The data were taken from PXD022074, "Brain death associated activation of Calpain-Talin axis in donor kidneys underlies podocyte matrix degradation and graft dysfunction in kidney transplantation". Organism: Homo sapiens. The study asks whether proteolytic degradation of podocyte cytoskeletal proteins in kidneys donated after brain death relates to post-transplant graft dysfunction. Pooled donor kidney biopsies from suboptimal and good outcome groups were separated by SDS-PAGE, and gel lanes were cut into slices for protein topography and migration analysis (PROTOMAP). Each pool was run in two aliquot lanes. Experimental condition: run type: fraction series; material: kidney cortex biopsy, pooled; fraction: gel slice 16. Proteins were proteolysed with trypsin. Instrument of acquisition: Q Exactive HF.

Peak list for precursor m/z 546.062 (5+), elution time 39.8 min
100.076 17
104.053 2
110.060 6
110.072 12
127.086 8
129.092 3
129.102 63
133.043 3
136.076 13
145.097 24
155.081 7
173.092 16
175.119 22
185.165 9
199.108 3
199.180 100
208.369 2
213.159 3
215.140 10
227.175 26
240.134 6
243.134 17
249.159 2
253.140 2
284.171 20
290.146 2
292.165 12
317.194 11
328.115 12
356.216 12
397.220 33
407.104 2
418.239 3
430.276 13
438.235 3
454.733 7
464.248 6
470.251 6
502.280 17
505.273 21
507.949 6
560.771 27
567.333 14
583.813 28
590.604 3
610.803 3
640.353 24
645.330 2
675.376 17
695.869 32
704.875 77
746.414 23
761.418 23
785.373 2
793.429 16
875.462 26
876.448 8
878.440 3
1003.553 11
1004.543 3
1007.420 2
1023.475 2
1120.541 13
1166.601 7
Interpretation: ATAEKVNQDMC(cam)MKVPDDPEHLAAR (90%)
Mods: carbamidomethylation on C11
Intensity explained: 28%
Protein: Lambda-crystallin homolog (CRYL1, Q9Y2S2)
Measured neutral mass: 2725.274 Da
Order not shown by the fragments: A1-T2, A3-E4, K5-D9, M10-V14, P18-E19
Annotated peaks: [(104.053, "imm M"), (110.072, "imm H"), (133.043, "imm C(cam)"), (145.097, "a2"), (155.081, "b2-H2O"), (173.092, "b2"), (175.119, "y1"), (284.171, "y5++"), (317.194, "y3"), (328.115, "int. PDD"), (397.220, "y7++"), (407.104, "int. DMC(cam)"), (430.276, "y4"), (454.733, "y8++"), (560.771, "y10++"), (567.333, "y5"), (590.604, "y15+++"), (785.373, "y20+++"), (793.429, "y7"), (1023.475, "y9"), (1120.541, "y10")]
Further peaks fit a co-eluting peptide: LIELYKEAGISKDR (3+), giving b2 227.175, y2 290.146, b3 356.216, y3 418.239, y4 505.273, y6 675.376, y7 746.414, y8 875.462, y9 1003.553